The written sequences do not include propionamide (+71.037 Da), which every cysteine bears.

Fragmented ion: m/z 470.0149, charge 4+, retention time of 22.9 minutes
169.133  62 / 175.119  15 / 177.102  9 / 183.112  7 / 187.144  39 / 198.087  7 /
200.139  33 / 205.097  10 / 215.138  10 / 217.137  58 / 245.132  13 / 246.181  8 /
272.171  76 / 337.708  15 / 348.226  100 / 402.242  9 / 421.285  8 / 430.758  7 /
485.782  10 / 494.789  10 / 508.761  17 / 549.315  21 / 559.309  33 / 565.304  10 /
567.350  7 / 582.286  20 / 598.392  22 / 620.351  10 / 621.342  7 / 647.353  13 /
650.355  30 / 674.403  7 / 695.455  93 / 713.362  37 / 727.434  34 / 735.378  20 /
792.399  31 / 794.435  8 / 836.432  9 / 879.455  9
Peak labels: y1 (175.119); y2 (272.171); y5 (647.353); b6 (674.403); b6²⁺ (337.708); b8²⁺ (430.758); b9²⁺ (494.789); b10²⁺ (559.309); b9-H2O²⁺ (485.782); b14-H2O²⁺ (794.435)
Likeliest peptide: ARPVLHVSQEIFIDPR (0.90)
Calculated monoisotopic mass: 1876.0319 Da
Precursor mass error: -0.8 ppm
Cleavages seen: 7 of 15
Organism: Mus musculus
Measured neutral mass: 1876.030 Da

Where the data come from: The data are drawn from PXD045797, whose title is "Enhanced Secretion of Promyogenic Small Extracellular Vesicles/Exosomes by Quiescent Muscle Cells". Species: Mus musculus. Recorded for this sample: strain: C2C12A2 myoblast subclone; material: small extracellular vesicles (exosomes) from culture supernatant; extract: ultracentrifugation exosome pellet, SDS-PAGE in-gel trypsin digest. Proteins were digested with trypsin. Recorded with HCD fragmentation (instrument: Orbitrap Exploris 240).